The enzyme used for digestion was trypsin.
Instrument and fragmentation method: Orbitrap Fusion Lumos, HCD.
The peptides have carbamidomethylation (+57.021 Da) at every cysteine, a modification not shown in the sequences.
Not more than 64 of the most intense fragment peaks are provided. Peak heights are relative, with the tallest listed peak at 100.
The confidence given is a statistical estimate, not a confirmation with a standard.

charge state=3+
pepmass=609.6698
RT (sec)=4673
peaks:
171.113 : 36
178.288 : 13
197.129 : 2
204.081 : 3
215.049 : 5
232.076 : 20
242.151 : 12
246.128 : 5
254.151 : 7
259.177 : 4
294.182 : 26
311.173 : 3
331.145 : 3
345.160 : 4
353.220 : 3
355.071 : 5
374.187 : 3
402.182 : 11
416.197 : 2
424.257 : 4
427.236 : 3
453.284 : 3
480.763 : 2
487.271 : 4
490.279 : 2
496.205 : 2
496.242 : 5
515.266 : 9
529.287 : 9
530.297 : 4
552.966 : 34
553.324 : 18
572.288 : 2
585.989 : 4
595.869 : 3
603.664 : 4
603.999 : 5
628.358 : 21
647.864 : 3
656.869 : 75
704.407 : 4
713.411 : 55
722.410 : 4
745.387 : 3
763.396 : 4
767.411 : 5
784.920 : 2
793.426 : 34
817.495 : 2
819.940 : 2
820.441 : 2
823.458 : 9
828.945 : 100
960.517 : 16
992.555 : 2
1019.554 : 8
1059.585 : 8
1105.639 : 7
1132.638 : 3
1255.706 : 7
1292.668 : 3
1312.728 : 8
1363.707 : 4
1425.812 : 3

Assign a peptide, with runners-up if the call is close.
AVACLGPVVHTLLSDFK
Est. probability: 99%

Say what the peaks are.
828.945: y15(2+), 656.869: y12(2+), 713.411: y13(2+), 171.113: b2, 552.966: y15(3+), 793.426: y14(2+), 294.182: y2, 628.358: y11(2+), 232.076: int(AC), 960.517: y8, 242.151: b3, 402.182: b4, 823.458: y7, 515.266: b5, 529.287: y14(3+), 1312.728: y12, 1059.585: y9, 254.151: int(GPV), 1255.706: y11, 496.242: y4, 767.411: b15(2+), 603.999: parent-18(3+) M+1, 722.410: y6, 345.160: int(ACL), 603.664: parent-18(3+), 487.271: a5, 585.989: y16(3+), 530.297: y9(2+), 374.187: a4, 204.081: int(AC-28), 1425.812: y13, 331.145: int(VAC), 647.864: y12-18(2+), 353.220: int(GPVV), 480.763: y8(2+), 820.441: y15-18(2+) M+1, 572.288: b6, 197.129: int(PV), 819.940: y15-18(2+), 784.920: y14-17(2+)